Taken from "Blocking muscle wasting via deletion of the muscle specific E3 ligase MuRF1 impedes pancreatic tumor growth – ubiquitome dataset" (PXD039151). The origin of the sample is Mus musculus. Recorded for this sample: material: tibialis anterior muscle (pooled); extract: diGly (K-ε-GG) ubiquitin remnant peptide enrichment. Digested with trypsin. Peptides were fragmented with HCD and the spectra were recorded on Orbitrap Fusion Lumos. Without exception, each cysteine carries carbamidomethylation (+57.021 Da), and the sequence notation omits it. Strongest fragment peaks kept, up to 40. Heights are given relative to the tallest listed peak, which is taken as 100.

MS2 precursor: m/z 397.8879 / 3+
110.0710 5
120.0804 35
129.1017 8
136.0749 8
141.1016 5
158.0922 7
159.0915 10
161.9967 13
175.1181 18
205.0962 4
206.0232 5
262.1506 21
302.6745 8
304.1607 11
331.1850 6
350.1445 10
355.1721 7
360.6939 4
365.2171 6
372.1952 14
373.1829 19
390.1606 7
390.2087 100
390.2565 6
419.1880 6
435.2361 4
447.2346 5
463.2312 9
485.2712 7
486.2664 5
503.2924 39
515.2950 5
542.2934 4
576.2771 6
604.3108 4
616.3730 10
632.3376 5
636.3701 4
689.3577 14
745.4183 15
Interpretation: FGK[+114.0429]ELIQSR, probability 99%
Modifications: a diglycine remnant of ubiquitin on K3
Elemental formula: C52H86N16O16
Calculated mass: 1190.6408 Da
Mass error: +0.9 ppm
Explained intensity: 67%
Bonds covered: 7 of 8
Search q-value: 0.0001
Measured neutral mass: 1190.642 Da
Marked peaks: 120.0804 is imm F, 158.0922 is y1-NH3, 175.1181 is y1, 205.0962 is b2, 262.1506 is y2, 372.1952 is y3-H2O, 373.1829 is y3-NH3, 390.2087 is y3, 447.2346 is b3, 485.2712 is y7-H2O^2+, 486.2664 is y4-NH3, 503.2924 is y4, 542.2934 is int. GK[+114.0429]EL, 576.2771 is b4, 616.3730 is y5, 689.3577 is b5, 745.4183 is y6